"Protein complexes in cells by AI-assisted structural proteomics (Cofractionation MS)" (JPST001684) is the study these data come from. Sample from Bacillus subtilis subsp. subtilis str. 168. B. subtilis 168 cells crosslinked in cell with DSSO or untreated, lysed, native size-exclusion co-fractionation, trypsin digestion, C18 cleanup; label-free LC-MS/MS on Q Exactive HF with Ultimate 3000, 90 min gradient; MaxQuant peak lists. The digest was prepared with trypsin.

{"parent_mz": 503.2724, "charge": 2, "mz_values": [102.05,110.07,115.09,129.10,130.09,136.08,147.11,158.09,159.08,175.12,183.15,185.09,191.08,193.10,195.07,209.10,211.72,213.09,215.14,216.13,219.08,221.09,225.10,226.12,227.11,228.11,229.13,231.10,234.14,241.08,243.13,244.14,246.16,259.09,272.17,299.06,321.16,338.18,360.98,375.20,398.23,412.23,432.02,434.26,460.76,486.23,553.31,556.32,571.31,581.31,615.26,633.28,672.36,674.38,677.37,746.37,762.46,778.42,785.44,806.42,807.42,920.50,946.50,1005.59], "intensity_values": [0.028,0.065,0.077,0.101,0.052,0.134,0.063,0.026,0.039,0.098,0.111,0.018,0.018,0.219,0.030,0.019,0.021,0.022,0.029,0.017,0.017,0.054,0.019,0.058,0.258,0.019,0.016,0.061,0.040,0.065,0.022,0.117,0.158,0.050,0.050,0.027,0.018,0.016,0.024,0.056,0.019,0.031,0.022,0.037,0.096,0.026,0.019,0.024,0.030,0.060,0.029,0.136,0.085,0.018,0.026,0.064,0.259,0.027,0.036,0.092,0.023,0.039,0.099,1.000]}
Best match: GYITHSLSK
Posterior probability: 99%
Precursor error: +1.1 ppm | Source protein: Uncharacterized protein YczJ (yczJ, O31484) | Protein positions: 34-42 | Protein's organism: Bacillus subtilis
What each peak is: a2 193.10 | Y immonium 136.08 | y1-18 129.10 | y6 672.36 | H immonium 110.07 | y1 147.11 | b2 221.09 | y1-17 130.09 | y2 234.14 | y4 434.26 | y7 785.44 | y5 571.31 | y5-18 553.31 | b6-18^2+ 321.16 | y2-18 216.13